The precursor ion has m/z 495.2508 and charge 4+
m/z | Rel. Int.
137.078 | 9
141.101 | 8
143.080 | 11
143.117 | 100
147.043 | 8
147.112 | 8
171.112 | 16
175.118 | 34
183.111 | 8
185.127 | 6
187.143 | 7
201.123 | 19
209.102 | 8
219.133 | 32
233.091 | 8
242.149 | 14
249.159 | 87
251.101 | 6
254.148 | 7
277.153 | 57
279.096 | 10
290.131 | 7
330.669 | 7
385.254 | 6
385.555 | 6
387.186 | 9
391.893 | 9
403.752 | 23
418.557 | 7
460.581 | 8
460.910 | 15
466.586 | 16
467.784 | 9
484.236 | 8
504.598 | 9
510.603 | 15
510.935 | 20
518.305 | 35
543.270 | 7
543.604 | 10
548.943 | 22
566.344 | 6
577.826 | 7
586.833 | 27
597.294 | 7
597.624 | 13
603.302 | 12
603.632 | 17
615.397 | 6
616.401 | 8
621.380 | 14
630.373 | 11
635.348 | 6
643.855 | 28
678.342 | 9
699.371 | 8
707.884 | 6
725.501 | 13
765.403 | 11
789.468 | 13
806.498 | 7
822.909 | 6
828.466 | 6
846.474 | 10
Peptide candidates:
#1 GLYDDQNHTQPAPRPLR	99%
Modifications: none
Molecular formula: C85H132N28O27
Bond coverage: 11 of 16
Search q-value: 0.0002
Source protein: Uncharacterized protein (NITMOv2_3356, A0A0K2GFL3)
Location: 212-228
Protein's organism: Nitrospira moscoviensis
Observed mass: 1976.974 Da
Matched peaks: 175.118 (y1); 385.254 (y3); 806.498 (y7); 403.752 (y7²⁺); 467.784 (y8²⁺); 518.305 (y9²⁺); 586.833 (y10²⁺); 643.855 (y11²⁺); 707.884 (y12²⁺); 765.403 (y13²⁺); 510.603 (y13³⁺); 822.909 (y14²⁺); 548.943 (y14³⁺); 603.302 (y15³⁺); 171.112 (b2); 621.380 (y5-NH3); 789.468 (y7-NH3); 577.826 (y10-H2O²⁺); 635.348 (y11-NH3²⁺); 699.371 (y12-NH3²⁺); 143.117 (a2); 249.159 (LY-CO internal); 251.101 (YD-CO internal); 277.153 (LY internal); 279.096 (YD internal); 510.935 (y13³⁺ iso1); 603.632 (y15³⁺ iso1)

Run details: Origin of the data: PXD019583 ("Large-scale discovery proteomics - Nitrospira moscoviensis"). Taxon: Nitrospira moscoviensis. The sample: run type: fraction series; strain: M-1; genome: NZ_CP011801.1; material: cells; medium: NOB mineral salts medium with nitrite; setting: membrane bioreactor, steady state; extract: soluble protein fraction, high pH reversed-phase fractionated; fraction: high pH fraction 3. Digestion: trypsin. Spectra were acquired on Q Exactive.